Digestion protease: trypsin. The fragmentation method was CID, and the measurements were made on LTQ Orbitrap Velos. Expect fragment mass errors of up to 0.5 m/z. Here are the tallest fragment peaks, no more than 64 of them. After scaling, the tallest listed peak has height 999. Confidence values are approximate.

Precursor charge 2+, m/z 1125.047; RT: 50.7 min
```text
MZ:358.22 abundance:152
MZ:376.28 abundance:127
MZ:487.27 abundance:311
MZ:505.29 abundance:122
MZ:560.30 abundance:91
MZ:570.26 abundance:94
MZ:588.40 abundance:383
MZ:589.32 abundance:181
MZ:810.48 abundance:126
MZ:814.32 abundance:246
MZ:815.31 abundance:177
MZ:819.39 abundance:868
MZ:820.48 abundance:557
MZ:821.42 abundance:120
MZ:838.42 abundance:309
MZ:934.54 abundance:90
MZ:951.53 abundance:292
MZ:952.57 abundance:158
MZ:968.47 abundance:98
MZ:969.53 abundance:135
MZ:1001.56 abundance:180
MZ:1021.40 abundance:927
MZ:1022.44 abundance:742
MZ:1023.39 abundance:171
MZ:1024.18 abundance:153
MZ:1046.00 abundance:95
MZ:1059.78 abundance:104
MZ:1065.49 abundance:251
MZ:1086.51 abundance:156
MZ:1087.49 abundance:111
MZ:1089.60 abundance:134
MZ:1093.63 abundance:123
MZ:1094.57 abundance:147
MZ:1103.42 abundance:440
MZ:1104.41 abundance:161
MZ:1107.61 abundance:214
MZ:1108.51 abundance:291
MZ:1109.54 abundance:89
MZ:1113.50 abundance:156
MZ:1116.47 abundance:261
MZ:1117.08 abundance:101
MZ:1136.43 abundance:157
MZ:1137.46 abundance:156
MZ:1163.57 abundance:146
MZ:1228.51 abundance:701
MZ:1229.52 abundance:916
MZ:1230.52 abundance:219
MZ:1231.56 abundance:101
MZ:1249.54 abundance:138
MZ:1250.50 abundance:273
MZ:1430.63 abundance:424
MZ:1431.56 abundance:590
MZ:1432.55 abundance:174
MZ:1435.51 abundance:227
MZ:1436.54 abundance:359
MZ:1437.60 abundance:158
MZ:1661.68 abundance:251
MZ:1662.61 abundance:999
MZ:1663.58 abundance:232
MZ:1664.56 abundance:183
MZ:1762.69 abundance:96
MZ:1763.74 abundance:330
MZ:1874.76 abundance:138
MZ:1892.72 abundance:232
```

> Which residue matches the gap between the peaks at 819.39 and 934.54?
The gap equals 115.15 and corresponds to aspartate (D), which has a residue mass of 115.03.

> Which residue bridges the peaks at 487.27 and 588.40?
Peak-to-peak difference 101.13; matches threonine (T), residue mass 101.05.

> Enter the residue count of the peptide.
It has 14 residues.

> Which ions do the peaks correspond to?
ion	m/z
y(1) +K(tmt)	376.28
y(4) +SC(nem)Q	819.39
y(5) +D	934.54
y(6) +S	1021.40
y(7) +D	1136.43
y(8) +L	1249.54
y(9) +W	1435.51
y(11) +PE	1661.68
y(12) +T	1762.69
b(2) +(tmt)-QE	487.27
b(3) +T	588.40
b(5) +PE	814.32
b(7) +WL	1113.50
b(8) +D	1228.51
b(10) +SD	1430.63
y(13)-NH3	1874.76
b(3)-H2O	570.26
a(3)	560.30
b(1) or y(1)-H2O	358.22
b(3)+i	589.32
y(4)+i	820.48
y(6)+i	1022.44

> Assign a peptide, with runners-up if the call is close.
(tmt)-QETPEWLDSDSC(nem)QK(tmt)
Match confidence: 0.99

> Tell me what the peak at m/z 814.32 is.
The peak at m/z 814.32 is the ion b(5), which here means the first 5 residues (QETPE), charge 1+.

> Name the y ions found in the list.
y1, y4, y5, y6, y7, y8, y9, y11 and y12.